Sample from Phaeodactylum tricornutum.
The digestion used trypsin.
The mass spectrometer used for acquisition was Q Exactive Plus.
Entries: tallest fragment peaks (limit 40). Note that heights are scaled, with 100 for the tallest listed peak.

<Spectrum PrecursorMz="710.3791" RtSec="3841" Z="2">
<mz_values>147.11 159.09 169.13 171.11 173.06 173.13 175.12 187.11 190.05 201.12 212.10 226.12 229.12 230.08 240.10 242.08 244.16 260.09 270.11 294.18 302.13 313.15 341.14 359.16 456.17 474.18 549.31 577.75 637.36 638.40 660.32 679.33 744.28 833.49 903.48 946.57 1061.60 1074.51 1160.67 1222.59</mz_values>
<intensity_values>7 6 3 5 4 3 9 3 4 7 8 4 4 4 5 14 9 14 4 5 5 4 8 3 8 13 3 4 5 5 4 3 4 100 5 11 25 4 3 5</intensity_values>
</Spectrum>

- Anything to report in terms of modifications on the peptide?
  None to report.

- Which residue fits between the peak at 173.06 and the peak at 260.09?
  The residue mass of serine (S) is 87.03, which matches the gap of 87.03.

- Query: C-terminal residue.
  R = arginine.

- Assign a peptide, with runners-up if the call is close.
  DGSVDIPVSLVYR (near certain, 99%)

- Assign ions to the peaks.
  173.06	b2
173.13	internal SL-CO
175.12	y1
187.11	internal SV
201.12	internal SL
229.12	internal DI
242.08	b3-H2O
260.09	b3
302.13	internal SVD
341.14	b4-H2O
359.16	b4
456.17	b5-H2O
474.18	b5
637.36	y5
833.49	y7
946.57	y8
1061.60	y9
1160.67	y10

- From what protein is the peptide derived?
  Prolyl endopeptidase (PHATRDRAFT_24161, B7GEE0), residues 553 to 565.